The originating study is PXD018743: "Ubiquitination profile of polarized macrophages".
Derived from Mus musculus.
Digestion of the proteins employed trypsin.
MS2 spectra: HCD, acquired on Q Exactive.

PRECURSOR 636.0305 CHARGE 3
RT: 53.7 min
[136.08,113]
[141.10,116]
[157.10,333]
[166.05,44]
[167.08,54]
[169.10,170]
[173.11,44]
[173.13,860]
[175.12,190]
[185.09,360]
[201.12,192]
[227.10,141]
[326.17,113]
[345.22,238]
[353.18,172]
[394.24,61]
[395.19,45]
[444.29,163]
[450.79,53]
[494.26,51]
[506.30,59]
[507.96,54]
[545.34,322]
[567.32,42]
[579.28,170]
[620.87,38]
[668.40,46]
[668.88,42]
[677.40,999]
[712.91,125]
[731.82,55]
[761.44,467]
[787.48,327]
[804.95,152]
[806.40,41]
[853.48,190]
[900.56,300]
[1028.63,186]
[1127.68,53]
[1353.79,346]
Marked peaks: 175.12 is y1 +R; 345.22 is y3 +GI; 173.11 is y3^2; 444.29 is y4 +V; 545.34 is y5 +T; 787.48 is y6 +K[GG]; 394.24 is y6^2; 900.56 is y7 +L; 450.79 is y7^2; 1028.63 is y8 +Q; 1127.68 is y9 +V; 1353.79 is y11 +PE; 677.40 is y11^2; 712.91 is y12^2 +A; 761.44 is y13^2 +P; 804.95 is y14^2 +S; 853.48 is y15^2 +P; 201.12 is b2 +TV; 506.30 is y8-17^2; 668.40 is y11-18^2; 668.88 is y11-17^2; 173.13 is a2; 141.10 is internal PA-28; 157.10 is internal VG; 167.08 is internal PS-18; 169.10 is internal PA; 185.09 is internal PS; 227.10 is internal PE; 326.17 is internal PEV; 353.18 is internal PSPA; 395.19 is internal PAPE; 494.26 is internal PAPEV; 579.28 is internal PSPAPE
Possible peptides:
1) TVPSPAPEVQLK[GG]TVGIR, high
Formula: C84H144N24O26
Precursor error: +0.7 ppm
Explained intensity: 95%
Backbone bonds with an ion: 13 of 16
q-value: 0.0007
Source protein: Nuclear pore complex protein Nup98-Nup96 (Nup98, Q6PFD9)
Protein positions: 1095-1111
Order not fixed by the main ion series: T1-V2, P7-E8, G15-I16